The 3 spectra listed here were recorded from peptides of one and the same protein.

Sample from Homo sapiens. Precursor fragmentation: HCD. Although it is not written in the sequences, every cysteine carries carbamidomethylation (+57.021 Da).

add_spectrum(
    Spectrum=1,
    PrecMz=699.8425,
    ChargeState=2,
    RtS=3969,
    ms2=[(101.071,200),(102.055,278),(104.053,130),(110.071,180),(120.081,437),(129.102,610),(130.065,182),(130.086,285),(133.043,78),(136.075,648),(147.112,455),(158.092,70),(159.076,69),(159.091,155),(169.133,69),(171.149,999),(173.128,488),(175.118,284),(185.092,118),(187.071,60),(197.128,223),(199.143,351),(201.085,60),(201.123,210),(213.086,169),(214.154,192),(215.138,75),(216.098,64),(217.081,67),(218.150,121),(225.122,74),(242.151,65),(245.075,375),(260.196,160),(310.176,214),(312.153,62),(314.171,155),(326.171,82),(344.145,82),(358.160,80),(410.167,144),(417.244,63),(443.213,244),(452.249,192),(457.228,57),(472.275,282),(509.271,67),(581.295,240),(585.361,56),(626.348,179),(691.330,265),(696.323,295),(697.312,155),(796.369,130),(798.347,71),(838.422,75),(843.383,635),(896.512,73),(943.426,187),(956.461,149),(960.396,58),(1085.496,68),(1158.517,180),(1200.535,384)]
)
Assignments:
- y1 +K, 147.112
- y2 +A, 218.150
- y4 +YA, 452.249
- y5 +E, 581.295
- y6 +N(+0.98), 696.323
- y7 +F, 843.383
- y8 +I, 956.461
- y9 +E, 1085.496
- y10 +D, 1200.535
- b2 +VV, 199.143
- b3 +D, 314.171
- b4 +E, 443.213
- y1-H2O, 129.102
- y1-NH3, 130.086
- y2-NH3, 201.123
- a2, 171.149
- p-NH3++, 691.330
- DE-CO internal, 217.081
- DE internal, 245.075
- VDE internal, 344.145
- DEI internal, 358.160
- VDEI internal, 457.228
- imm E, 102.055
- imm F, 120.081
- imm Y, 136.075
Candidates:
1. VVDEIFN(+0.98)EYAAK, 0.99

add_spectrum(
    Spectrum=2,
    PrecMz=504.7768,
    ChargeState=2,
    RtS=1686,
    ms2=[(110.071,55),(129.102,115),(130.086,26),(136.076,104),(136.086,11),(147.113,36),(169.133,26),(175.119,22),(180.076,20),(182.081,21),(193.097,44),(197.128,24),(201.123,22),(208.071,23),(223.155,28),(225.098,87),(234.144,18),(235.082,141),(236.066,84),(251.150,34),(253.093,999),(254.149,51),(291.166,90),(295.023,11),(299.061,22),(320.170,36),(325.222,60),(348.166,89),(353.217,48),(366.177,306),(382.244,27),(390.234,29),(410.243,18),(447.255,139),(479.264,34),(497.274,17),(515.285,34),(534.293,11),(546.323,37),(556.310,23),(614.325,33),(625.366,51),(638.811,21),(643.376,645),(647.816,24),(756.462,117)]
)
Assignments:
- y1 +K, 147.113
- y2 +S, 234.144
- y3 +G, 291.166
- y4 +V, 390.234
- y5 +G, 447.255
- y6 +V, 546.323
- y7 +P, 643.376
- y8 +I, 756.462
- b2 +DH, 253.093
- b3 +I, 366.177
- y1-H2O, 129.102
- y1-NH3, 130.086
- y7-H2O, 625.366
- b2-H2O, 235.082
- b3-H2O, 348.166
- a2, 225.098
- PV-CO internal, 169.133
- PV internal, 197.128
- HI-CO internal, 223.155
- HI internal, 251.150
- PVG internal, 254.149
- PVGV internal, 353.217
- PVGVGS internal, 497.274
- imm H, 110.071
Candidates:
1. DHIPVGVGSK, 0.99

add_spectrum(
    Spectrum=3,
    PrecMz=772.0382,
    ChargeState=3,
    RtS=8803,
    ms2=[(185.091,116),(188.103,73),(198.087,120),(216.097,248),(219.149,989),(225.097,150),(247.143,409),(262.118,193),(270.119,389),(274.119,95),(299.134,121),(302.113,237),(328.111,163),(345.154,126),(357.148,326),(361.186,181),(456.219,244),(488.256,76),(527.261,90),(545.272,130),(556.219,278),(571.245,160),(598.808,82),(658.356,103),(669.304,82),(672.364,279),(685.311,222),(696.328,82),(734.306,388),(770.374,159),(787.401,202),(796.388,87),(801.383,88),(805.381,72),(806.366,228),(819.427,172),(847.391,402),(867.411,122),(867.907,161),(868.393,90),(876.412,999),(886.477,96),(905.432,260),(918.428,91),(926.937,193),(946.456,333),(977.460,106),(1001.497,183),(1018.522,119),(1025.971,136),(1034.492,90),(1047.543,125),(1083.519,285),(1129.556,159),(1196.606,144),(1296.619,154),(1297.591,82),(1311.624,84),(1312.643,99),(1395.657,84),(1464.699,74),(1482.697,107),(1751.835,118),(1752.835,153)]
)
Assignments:
- y2 +HN, 270.119
- y3 +S, 357.148
- y4 +V, 456.219
- y5 +D, 571.245
- y6 +Y, 734.306
- y7 +I, 847.391
- y8 +V, 946.456
- y9 +H, 1083.519
- y10 +L, 1196.606
- y10++, 598.808
- y11 +D, 1311.624
- y13++ +DL, 770.374
- y15++ +PD, 876.412
- y16++ +T, 926.937
- y17++ +T, 977.460
- b2 +VF, 247.143
- b3 +N, 361.186
- y15-H2O++, 867.411
- y15-NH3++, 867.907
- y16-NH3++, 918.428
- y18-NH3++, 1025.971
- b5-H2O, 545.272
- a2, 219.149
- NT-CO internal, 188.103
- NT-H2O internal, 198.087
- NT internal, 216.097
- SH internal, 225.097
- FN internal, 262.118
- PDD internal, 328.111
- PDDLD internal, 556.219
- PDDLDL internal, 669.304
Candidates:
1. VFNTTPDDLDLHVIYDVSHN, 0.99

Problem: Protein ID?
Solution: RNA-splicing ligase RtcB homolog (RTCB, Q9Y3I0).

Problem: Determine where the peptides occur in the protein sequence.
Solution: DHIPVGVGSK (149-158), VVDEIFNEYAAK (233-244), VFNTTPDDLDLHVIYDVSHN (335-354).

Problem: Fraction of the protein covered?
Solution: 8% of the protein: 42 of 505 residues.